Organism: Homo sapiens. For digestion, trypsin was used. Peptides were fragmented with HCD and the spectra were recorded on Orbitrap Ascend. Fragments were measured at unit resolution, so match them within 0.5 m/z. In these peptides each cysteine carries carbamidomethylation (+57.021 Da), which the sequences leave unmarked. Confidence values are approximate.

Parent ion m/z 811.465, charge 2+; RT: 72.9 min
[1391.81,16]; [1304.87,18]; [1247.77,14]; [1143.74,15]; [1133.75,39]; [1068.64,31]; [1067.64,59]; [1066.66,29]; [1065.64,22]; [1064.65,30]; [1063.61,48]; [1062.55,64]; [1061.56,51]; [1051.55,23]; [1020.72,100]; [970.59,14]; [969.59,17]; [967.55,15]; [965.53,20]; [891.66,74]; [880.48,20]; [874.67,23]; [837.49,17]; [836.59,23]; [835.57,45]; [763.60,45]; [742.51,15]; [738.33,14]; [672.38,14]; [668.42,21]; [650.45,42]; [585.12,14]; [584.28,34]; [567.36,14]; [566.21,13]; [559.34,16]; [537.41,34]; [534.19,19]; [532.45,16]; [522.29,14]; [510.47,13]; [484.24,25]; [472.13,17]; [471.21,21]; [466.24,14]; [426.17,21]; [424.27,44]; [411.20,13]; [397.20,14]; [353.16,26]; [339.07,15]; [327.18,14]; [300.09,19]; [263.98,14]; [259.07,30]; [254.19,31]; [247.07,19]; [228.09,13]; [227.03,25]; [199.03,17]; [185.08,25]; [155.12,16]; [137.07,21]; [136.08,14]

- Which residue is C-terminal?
  Lysine (K).

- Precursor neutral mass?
  1620.915 Da, found by subtracting 1.00728 from the m/z and multiplying the difference by 2.

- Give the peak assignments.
  155.12 y1 +K[Label:13C(6)15N(2)]
254.19 y2 +V
353.16 y3 +V
424.27 y4 +A
537.41 y5 +L
650.45 y6 +L
763.60 y7 +L
891.66 y8 +Q
1020.72 y9 +E
1133.75 y10 +L
567.36 y10++
1247.77 y11 +N
1304.87 y12 +G
1391.81 y13 +S
137.07 y1-H2O
300.09 b3-H2O
471.21 b5-H2O
584.28 b6-H2O
1067.64 b10-H2O
585.12 b6-H2O 13C
1068.64 b10-H2O 13C

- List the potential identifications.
  * ETSGNLEQLLLAVVK[Label:13C(6)15N(2)] [99%]

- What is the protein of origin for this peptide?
  Annexin A5 (ANXA5, P08758), residues 228 to 242.

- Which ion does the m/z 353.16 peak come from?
  The signal at m/z 353.16 is annotated y3: the last 3 residues (VVK), charge 1+.

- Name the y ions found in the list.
  y1, y2, y3, y4, y5, y6, y7, y8, y9, y10, y11, y12 and y13.

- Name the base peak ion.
  Ion: y9. m/z: 1020.72. Corresponds to the last 9 residues (EQLLLAVVK), charge 1+.